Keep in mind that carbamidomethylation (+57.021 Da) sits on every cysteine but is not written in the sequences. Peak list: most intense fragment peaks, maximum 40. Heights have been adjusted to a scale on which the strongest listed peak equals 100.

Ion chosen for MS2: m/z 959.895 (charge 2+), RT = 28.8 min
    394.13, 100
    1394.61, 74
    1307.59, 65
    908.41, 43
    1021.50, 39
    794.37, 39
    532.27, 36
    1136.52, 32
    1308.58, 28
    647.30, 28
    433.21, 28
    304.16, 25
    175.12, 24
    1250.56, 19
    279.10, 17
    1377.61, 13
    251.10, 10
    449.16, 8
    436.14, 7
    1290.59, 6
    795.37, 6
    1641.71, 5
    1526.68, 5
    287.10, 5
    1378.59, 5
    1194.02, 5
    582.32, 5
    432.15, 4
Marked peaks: 175.12 [y1]; 304.16 [y2]; 433.21 [y3]; 532.27 [y4]; 647.30 [y5]; 794.37 [y6]; 908.41 [y7]; 1021.50 [y8]; 1136.52 [y9]; 1250.56 [y10]; 1307.59 [y11]; 1394.61 [y12]; 279.10 [b2]; 394.13 [b3]; 1377.61 [y12-NH3]; 251.10 [a2]; 287.10 [internal-GND]
Potential peptides:
* YDDMSGNDLNFDVEER, 0.99
Modified residues: none; Theoretical neutral mass: 1917.7687 Da; Bond coverage: 14 of 15; Order taken from the database: Y1-D2

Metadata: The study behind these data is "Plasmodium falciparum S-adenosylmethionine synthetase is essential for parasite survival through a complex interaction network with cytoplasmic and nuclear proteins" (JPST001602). Sample conditions: organism: Plasmodium falciparum; strain: NF54; extract: streptavidin pull-down of biotinylated proteins; method: nanoLC-MS/MS Orbitrap Exploris 480 DDA positive mode. Proteolytic enzyme: trypsin. These are HCD spectra.